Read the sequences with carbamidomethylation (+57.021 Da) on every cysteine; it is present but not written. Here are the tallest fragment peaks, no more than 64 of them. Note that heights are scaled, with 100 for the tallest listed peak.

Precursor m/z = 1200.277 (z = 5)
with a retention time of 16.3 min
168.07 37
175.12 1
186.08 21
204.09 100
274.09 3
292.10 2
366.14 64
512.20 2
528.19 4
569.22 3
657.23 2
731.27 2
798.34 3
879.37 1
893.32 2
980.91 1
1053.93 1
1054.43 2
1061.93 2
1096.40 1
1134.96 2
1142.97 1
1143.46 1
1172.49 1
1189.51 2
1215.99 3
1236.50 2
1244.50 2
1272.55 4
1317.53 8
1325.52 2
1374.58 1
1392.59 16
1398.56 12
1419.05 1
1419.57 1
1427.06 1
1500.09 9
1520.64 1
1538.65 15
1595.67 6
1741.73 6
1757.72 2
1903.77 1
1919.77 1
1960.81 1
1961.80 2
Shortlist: unknown
Observed mass: 5996.349 Da

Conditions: Protease for the digest: trypsin. Acquired with HCD fragmentation.